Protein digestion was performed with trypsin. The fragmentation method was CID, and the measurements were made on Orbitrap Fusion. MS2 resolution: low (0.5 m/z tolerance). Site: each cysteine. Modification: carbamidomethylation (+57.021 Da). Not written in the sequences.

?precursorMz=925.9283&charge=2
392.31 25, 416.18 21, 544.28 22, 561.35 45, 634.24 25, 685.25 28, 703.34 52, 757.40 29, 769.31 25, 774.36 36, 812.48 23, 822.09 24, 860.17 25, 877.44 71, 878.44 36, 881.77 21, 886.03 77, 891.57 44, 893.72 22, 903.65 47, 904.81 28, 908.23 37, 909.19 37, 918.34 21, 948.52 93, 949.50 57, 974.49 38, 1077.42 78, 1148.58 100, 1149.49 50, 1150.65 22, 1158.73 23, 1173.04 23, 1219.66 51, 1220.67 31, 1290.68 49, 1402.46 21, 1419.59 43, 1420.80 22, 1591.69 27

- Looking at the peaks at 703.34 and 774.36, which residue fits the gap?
  Spacing 71.02 -> alanine (A), residue mass 71.04.

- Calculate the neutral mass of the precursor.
  1849.842 Da, i.e. (m/z − 1.00728) × 2.

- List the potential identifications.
  SNMVEAAAEANEELMNK
Est. probability: 99%
Lower-ranked matches: none close

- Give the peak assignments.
    392.31 y3
  544.28 b5-NH3
  561.35 b5
  634.24 y5
  685.25 b7-H2O
  703.34 b7
  757.40 b8-NH3
  774.36 b8
  877.44 y7
  878.44 y7 isotope
  948.52 y8
  949.50 y8 isotope
  974.49 b10
  1077.42 y9
  1148.58 y10
  1149.49 y10 isotope
  1219.66 y11
  1220.67 y11 isotope
  1290.68 y12
  1419.59 y13

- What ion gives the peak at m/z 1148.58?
  m/z 1148.58 represents y10, namely the last 10 residues (AEANEELMNK), charge 1+.

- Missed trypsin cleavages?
  Count: 0.